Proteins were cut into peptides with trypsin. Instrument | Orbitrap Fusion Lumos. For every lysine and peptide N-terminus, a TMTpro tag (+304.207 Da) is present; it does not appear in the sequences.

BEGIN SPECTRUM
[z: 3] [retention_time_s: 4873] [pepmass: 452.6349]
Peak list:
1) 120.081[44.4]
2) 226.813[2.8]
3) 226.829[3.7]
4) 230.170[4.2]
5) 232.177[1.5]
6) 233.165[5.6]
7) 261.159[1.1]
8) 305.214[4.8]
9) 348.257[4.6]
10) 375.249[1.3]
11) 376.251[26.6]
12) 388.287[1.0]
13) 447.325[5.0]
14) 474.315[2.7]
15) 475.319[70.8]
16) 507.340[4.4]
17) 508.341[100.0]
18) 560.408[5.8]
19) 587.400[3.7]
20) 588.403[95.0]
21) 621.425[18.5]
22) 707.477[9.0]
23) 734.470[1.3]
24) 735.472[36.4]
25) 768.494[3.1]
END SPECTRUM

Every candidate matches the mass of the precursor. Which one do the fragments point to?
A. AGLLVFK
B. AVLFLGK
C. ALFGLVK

Chosen: B (AVLFLGK).

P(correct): 95%
Ions assigned: 120.081 Imm-F | 233.165 internal-LF-CO | 261.159 internal-LF | 305.214 tag ion | 348.257 a1 | 376.251 b1 | 447.325 a2 | 475.319 b2 | 508.341 y2 | 560.408 a3 | 588.403 b3 | 621.425 y3 | 707.477 a4 | 735.472 b4 | 768.494 y4